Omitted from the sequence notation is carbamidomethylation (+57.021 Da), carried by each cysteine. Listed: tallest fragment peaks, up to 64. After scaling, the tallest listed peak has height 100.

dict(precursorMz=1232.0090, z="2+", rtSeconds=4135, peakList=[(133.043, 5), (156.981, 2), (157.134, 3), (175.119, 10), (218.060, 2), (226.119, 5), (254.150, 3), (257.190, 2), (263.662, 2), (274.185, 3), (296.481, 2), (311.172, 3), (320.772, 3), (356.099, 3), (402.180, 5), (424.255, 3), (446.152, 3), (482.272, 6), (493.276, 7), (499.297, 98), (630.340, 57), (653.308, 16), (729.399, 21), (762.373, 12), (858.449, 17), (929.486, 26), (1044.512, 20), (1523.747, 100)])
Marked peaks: immonium C(cam) = 133.04, a2 = 157.13, y1 = 175.12, internal GC = 218.06, internal PQ = 226.12, y2 = 274.19, b4 = 402.18, y4-17 = 482.27, y4 = 499.30, y5 = 630.34, y14-98^2+ = 762.37, y7 = 858.45, y8 = 929.49, y9 = 1044.51, y14-98 = 1523.75
Peptide candidates: {"ALGCCS[+79.9663]LPAES[+79.9663]LDAEVMPQVR": "near certain, 99%"}
Mods: phosphorylation on S6 and phosphorylation on S11
Elemental formula: C95H161N27O39P2S3
Bond coverage: 8 of 20
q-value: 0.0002
Protein: Paraneoplastic antigen-like protein 5 (PNMA5, Q96PV4)
Species: Homo sapiens
Neutral mass: 2462.003 Da
Order not fixed by the main ion series: A1-C4, C5-L12, E15-V16, P18-Q19

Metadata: The sample is from Homo sapiens. Experimental condition: material: cancer cell line. Proteins were proteolysed with trypsin. What were the spectra measured on? Q Exactive Plus.